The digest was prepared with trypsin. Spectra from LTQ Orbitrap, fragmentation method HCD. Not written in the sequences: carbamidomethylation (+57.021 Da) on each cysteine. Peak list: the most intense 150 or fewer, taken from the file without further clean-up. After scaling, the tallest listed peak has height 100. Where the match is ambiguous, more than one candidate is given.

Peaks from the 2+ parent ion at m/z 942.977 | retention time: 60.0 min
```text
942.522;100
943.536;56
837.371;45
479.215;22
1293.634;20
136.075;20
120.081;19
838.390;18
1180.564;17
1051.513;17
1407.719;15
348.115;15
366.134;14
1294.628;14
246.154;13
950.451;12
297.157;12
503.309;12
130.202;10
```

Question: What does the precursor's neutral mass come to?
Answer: With 1.00728 as the proton mass, (m/z − 1.00728) × 2 = 1883.939 Da.

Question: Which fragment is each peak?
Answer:
837.37 y7
479.22 b4
1293.63 y11
136.08 imm Y
1180.56 y10
1051.51 y9
348.12 b3-H2O
366.13 b3
1294.63 y11 isotope
246.15 y2
950.45 y8

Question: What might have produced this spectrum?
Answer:
1. DSYLILETLPSEYDAR (confidence 90%)

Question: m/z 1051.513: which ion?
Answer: For m/z 1051.513, the assignment is y9: the last 9 residues (TLPSEYDAR), charge 1+.